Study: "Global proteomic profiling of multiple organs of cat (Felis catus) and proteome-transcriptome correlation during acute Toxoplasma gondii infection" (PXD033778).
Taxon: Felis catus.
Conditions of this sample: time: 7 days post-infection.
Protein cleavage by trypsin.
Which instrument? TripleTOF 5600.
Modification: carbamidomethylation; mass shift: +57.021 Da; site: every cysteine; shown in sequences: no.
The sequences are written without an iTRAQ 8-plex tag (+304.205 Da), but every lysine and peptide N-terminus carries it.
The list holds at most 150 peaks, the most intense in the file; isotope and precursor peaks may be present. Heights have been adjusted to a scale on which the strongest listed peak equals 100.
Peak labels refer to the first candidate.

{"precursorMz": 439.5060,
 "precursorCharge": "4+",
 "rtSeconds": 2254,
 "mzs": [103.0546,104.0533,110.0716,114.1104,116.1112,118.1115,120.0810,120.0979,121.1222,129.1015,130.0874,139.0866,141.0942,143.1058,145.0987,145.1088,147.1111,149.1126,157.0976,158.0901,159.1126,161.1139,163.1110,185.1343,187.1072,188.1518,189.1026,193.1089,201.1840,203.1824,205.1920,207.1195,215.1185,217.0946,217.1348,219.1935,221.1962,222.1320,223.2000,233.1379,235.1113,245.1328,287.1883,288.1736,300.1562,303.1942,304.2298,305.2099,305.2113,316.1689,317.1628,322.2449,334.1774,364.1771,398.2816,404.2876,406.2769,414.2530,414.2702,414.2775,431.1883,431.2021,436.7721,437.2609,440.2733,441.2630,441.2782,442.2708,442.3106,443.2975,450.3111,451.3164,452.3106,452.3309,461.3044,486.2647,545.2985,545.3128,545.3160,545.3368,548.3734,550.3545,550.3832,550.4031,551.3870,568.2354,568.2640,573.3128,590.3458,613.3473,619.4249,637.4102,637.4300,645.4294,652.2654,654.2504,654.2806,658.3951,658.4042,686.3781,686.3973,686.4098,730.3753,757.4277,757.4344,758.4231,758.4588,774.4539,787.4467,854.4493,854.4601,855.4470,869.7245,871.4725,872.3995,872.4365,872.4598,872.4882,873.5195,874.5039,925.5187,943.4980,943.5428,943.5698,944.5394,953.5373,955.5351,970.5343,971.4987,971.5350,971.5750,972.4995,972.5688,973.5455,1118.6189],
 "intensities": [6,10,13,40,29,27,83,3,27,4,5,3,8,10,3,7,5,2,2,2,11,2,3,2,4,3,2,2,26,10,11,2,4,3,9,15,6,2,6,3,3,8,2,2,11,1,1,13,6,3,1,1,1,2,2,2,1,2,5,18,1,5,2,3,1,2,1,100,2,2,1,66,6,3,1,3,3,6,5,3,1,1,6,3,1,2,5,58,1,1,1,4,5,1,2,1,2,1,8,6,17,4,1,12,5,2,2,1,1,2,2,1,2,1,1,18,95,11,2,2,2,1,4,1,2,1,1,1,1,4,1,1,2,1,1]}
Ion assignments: 451.3164: y1, 550.3832: y2, 637.4102: y3, 442.2708: b1, 573.3128: b2, 686.3973: b3, 757.4344: b4, 872.4598: b5, 971.5350: b6, 486.2647: b6++, 854.4493: b5-H2O, 414.2775: a1, 545.3160: a2, 658.4042: a3, 159.1126: internal-SV-CO, 187.1072: internal-SV, 217.1348: internal-ML-CO, 245.1328: internal-ML, 300.1562: internal-LAD, 316.1689: internal-MLA, 334.1774: internal-VFS, 104.0533: immonium M, 110.0716: immonium H, 305.2113: cleaved tag, 114.1104: reporter ion, 116.1112: reporter ion, 118.1115: reporter ion, 121.1222: reporter ion, 551.3870: y2 M+1, 855.4470: b5-H2O M+1
Putative peptide: HMLADVFSVK
Certainty: almost certain
PTMs: only the fixed ones; Theoretical neutral mass: 1754.0010 Da; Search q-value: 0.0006; Taxon: Felis catus; Residues whose order the peaks leave open: none